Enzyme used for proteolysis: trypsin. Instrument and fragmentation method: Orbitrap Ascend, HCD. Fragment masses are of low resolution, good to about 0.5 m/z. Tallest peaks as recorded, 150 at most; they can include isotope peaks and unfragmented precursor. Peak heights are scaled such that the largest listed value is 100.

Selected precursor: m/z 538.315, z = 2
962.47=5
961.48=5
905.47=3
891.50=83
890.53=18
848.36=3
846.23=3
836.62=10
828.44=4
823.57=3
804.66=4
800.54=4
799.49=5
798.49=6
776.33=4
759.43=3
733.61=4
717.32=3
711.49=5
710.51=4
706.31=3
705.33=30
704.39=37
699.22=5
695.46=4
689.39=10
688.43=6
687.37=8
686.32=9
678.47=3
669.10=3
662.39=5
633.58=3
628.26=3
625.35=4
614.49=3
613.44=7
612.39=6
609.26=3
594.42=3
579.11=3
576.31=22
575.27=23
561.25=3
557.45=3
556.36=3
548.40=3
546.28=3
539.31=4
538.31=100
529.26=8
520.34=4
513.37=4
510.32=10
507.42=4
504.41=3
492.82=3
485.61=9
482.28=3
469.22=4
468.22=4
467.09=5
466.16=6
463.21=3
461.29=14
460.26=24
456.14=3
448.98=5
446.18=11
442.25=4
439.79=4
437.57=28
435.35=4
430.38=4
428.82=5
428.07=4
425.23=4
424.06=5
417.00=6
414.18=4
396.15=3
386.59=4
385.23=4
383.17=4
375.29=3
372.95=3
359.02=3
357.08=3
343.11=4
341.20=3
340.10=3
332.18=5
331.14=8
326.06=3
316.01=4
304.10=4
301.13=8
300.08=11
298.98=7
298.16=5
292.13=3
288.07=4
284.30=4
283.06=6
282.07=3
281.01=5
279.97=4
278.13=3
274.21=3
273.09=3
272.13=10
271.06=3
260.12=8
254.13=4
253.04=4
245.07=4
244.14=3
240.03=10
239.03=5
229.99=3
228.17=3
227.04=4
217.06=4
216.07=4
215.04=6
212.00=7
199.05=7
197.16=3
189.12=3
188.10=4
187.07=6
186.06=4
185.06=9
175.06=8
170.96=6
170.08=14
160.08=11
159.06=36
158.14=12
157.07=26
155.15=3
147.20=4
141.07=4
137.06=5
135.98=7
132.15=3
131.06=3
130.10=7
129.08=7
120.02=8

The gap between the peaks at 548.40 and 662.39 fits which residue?
The separation is 113.99, consistent with asparagine (N) at residue mass 114.04.

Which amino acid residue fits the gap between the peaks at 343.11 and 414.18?
The peaks are 71.07 apart, matching alanine (A) with residue mass 71.04.

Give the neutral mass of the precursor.
(m/z − 1.00728) × 2 = 1074.615 Da.

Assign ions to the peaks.
298.16 y2 +LR(+10), 548.40 y4 +LH, 662.39 y5 +N, 891.50 y8 +SAA, 272.13 b3 +AIS, 343.11 b4 +A, 414.18 b5 +A, 396.15 b5-H2O, 510.32 b6-H2O, 157.07 a2, 244.14 a3, 185.06 y1 or b2, 446.18 y8^2+ or b9^2+, 529.26 p-H2O^2+

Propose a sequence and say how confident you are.
AISAANLHLR(+10), 99%

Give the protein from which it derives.
Pre-mRNA-processing-splicing factor 8 (PRPF8, Q6P2Q9), residues 2077 to 2086.

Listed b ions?
b3, b4 and b5.

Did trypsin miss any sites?
None were missed.